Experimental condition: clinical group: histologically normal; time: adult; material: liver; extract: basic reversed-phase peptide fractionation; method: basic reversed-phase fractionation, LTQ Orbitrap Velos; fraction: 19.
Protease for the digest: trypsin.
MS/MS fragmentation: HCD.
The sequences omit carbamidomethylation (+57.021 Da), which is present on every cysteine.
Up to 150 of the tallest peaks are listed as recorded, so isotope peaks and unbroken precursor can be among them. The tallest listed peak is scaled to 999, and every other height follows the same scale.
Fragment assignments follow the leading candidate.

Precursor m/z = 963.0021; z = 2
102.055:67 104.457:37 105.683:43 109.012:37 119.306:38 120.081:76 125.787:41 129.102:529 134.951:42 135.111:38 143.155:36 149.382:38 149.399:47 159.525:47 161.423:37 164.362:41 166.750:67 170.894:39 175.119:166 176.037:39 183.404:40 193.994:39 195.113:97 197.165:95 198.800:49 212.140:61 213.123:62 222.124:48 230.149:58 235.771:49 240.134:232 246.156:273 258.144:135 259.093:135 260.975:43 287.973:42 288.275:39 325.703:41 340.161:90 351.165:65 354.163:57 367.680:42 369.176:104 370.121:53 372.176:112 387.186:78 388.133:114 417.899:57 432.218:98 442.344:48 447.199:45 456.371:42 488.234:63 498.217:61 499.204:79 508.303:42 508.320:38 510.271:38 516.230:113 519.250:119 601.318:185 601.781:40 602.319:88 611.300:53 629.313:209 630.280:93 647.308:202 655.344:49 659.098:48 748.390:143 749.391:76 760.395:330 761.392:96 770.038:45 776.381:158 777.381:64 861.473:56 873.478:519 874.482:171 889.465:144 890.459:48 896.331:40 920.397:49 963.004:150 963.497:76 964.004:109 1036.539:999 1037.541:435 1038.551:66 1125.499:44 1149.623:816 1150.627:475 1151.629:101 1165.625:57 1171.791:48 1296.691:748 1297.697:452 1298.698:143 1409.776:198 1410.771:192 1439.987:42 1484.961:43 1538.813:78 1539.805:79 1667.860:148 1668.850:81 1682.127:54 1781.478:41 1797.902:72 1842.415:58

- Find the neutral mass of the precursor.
  1923.990 Da; that is (m/z − 1.00728) times 2.

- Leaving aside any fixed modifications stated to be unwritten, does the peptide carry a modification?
  Yes, record deamidation on Q14.

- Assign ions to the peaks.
  y1 +R: 175.119
y2 +A: 246.156
y4 +GQ(+0.98): 432.218
y5 +S: 519.250
y6 +Q: 647.308
y7 +L: 760.395
y8 +L: 873.478
y9 +Y: 1036.539
y10 +L: 1149.623
y11 +F: 1296.691
y12 +L: 1409.776
y13 +E: 1538.813
y14 +E: 1667.860
b2 +KE: 258.144
b3 +E: 387.186
b4 +E: 516.230
b5 +L: 629.313
b6 +F: 776.381
b7 +L: 889.465
y6-NH3: 630.280
b2-H2O: 240.134
b3-H2O: 369.176
b4-H2O: 498.217
b4-NH3: 499.204
b5-H2O: 611.300
a2: 230.149
a4: 488.234
a5: 601.318
a6: 748.390
a7: 861.473
precursor^2: 963.004
int(EE): 259.093
int(EEL-H2O): 354.163
int(EEE-H2O): 370.121
int(EEL): 372.176
int(EEE): 388.133
Imm-E: 102.055
Imm-F: 120.081
a5 13C: 602.319
a6 13C: 749.391
y7 13C: 761.392
b6 13C: 777.381
y8 13C: 874.482
y9 13C: 1037.541
y9 13C2: 1038.551
y10 13C: 1150.627
y10 13C2: 1151.629
y11 13C: 1297.697
y11 13C2: 1298.698
y12 13C: 1410.771
y13 13C: 1539.805
y14 13C: 1668.850

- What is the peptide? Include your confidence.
  KEEELFLYLLQSGQ(+0.98)AR (prob. 0.99)

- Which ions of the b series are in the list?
  b2, b3, b4, b5, b6 and b7.

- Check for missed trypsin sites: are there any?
  The enzyme failed to cut after K1, giving a count of 1.